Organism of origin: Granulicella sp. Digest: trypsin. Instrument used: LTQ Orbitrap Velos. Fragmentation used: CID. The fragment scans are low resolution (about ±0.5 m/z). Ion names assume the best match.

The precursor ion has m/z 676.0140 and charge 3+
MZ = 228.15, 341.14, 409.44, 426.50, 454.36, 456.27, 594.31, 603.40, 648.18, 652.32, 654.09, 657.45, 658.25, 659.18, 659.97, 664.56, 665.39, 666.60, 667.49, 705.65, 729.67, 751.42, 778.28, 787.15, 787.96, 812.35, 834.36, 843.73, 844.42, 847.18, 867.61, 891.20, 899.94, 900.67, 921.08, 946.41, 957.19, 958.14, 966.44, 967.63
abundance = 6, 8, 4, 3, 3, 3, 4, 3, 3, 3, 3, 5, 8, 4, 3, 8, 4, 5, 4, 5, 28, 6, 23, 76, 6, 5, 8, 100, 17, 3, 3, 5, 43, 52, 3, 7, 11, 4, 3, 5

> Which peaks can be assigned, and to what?
603.40 = y_5, 966.44 = y_8 +DFT, 729.67 = y_13 2+, 787.15 = y_14 2+ +D, 843.73 = y_15 2+ +I, 899.94 = y_16 2+ +I, 957.19 = y_17 2+ +N, 228.15 = b_2 +IN, 341.14 = b_3 +I, 454.36 = b_4 +I, 812.35 = b_15 2+, 652.32 = b_6-H2O, 778.28 = y_14-H2O 2+ or y_14-NH3 2+

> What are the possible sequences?
INIIDTPGHVDFTAEVER (confidence 0.99)

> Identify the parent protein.
Elongation factor G (fusA, A0A7W7ZAA4, Granulicella aggregans), residues 62 to 79 (shared; other genes: 1).

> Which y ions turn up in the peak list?
y5, y8, y13, y14, y15, y16 and y17.

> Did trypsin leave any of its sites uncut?
No.